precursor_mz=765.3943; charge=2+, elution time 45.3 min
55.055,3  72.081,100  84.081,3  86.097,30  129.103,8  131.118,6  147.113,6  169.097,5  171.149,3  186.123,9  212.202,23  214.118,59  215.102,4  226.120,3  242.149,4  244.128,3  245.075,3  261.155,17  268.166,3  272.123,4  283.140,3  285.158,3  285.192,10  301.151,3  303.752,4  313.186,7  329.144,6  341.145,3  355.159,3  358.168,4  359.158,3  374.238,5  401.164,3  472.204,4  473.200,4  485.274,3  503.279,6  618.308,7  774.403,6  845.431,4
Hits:
- GGVVDGSIAGVDEINK, 0.99
PTMs: none
Molecular formula: C64H108N18O25
Calculated monoisotopic mass: 1528.7733 Da
Bonds covered: 9 of 15
From protein: Large ribosomal subunit protein uL10 (rplJ, A0A3F3HHF4)
Location: 111-126
Neutral mass: 1528.774 Da
Peak assignments: imm(V) (72.081); imm(K-17) (84.081); imm(L/I) (86.097); y1-18 (129.103); y1 (147.113); a3 (186.123); b3 (214.118); internal VD (215.102); internal IAG (242.149); y2-17 (244.128); internal DE (245.075); y2 (261.155); internal VDG (272.123); a4 (285.192); b4 (313.186); internal VDGS (359.158); y3 (374.238); internal GVDE (401.164); internal DEIN (472.204); y4-18 (485.274); y4 (503.279); y5 (618.308); y7 (774.403); y8 (845.431)

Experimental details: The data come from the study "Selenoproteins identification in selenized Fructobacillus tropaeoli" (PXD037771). Organism of origin: Fructobacillus tropaeoli. The sample: strain: CRL 2034; material: cell-free extract; medium: MRSf; time: 24 h growth; extract: size-exclusion chromatography selenium peak fraction, trypsin digest. The proteins had been digested by trypsin. Data were collected with HCD fragmentation on Q Exactive HF.